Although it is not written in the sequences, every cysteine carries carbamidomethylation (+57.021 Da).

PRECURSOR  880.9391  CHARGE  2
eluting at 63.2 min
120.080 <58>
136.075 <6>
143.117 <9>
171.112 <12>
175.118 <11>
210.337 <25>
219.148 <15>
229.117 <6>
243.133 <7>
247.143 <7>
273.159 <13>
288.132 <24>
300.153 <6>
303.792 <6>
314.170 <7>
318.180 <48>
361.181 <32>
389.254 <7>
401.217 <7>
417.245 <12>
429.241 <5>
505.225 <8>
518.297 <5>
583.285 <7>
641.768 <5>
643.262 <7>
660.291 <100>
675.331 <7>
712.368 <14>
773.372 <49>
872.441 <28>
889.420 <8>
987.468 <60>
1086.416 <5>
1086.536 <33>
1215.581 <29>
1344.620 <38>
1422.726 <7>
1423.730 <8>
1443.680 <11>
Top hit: GIFVEEVDVLPSDGER (0.99)
Formula: C77H121N19O28
Monoisotopic mass: 1759.8628 Da
Precursor error: +0.5 ppm
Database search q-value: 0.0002
Measured neutral mass: 1759.864 Da
Order taken from the database: G1-I2, P11-D13, G14-E15
Fragment annotation:
660.291,y6
987.468,y9
120.080,imm F
773.372,y7
318.180,b3
1344.620,y12
1086.536,y10
361.181,y3
1215.581,y11
872.441,y8
219.148,internal-FV-CO
171.112,b2
417.245,b4
1443.680,y13
175.118,y1
143.117,a2
889.420,b8
505.225,internal-FVEE
314.170,internal-VDV
643.262,y6-NH3
675.331,b6
247.143,internal-FV
389.254,a4
229.117,internal-VE

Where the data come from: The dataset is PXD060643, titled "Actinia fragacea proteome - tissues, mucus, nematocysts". Biological source: Actinia fragacea. Conditions of this sample: extract: SDT buffer protein extract, trypsin digest. The peptides result from digestion with trypsin. Mass spectrometer: Q Exactive HF.